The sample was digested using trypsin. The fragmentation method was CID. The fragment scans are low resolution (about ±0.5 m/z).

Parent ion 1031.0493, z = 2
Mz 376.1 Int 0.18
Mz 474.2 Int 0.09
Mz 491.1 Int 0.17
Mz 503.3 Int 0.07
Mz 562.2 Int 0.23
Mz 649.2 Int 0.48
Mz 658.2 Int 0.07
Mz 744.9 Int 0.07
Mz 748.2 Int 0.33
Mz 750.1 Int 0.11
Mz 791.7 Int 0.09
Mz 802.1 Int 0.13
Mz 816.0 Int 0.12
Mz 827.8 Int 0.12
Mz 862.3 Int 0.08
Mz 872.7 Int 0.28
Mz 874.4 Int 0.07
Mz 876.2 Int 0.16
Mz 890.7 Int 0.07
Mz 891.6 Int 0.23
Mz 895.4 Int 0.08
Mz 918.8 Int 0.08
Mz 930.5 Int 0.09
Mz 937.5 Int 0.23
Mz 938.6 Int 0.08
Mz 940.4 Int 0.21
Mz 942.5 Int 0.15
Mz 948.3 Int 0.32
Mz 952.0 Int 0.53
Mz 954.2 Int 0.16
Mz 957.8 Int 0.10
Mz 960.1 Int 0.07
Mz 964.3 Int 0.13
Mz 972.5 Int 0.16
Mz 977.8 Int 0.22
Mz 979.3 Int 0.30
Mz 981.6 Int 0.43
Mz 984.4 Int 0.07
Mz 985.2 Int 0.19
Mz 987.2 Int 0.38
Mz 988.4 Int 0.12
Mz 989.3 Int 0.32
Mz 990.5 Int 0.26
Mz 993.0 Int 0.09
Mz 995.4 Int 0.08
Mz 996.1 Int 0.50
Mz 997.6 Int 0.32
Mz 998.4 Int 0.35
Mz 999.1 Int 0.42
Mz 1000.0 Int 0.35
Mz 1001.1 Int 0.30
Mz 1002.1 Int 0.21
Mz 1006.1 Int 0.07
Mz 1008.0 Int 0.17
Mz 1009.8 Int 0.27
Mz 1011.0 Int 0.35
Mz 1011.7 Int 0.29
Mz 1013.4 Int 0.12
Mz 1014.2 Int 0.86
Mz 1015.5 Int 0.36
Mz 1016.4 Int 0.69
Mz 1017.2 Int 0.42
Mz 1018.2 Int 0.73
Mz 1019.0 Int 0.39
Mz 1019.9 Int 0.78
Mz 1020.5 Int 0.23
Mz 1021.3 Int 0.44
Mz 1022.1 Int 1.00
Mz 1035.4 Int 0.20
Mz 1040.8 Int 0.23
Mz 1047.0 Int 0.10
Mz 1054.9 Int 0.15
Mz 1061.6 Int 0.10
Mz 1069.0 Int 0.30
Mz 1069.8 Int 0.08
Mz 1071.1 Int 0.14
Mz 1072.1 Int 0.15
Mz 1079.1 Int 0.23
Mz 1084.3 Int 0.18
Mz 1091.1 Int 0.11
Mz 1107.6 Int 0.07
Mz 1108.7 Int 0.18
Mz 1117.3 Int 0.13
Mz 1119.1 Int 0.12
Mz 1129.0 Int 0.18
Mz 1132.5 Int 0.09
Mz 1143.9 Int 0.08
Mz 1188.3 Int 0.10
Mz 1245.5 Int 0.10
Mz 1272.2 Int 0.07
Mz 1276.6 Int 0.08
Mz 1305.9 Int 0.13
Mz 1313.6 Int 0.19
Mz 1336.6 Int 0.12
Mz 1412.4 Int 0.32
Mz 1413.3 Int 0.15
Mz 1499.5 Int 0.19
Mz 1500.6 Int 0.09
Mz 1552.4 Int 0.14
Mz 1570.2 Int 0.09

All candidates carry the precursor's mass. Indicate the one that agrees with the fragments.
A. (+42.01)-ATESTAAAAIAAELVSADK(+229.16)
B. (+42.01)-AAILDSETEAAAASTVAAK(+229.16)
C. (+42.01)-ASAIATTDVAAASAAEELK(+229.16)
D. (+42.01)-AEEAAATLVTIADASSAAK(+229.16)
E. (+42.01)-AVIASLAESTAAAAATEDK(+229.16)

Which one? A, (+42.01)-ATESTAAAAIAAELVSADK(+229.16). Count the b and y ions that match: 16 for A, 5 for B, 6 for C, 2 for D and 3 for E.

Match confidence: 0.99
Peak assignments: 376.1 = y_1, 491.1 = y_2, 562.2 = y_3, 649.2 = y_4, 744.9 = b_8, 748.2 = y_5, 816.0 = b_9, 1022.1 = precursor-H2O 2+, 1061.6 = y_8, 1071.1 = b_12, 1132.5 = y_9, 1245.5 = y_10, 1313.6 = b_14, 1412.4 = b_15, 1413.3 = b_15 13C, 1499.5 = b_16, 1500.6 = b_16 13C, 1552.4 = b_17-H2O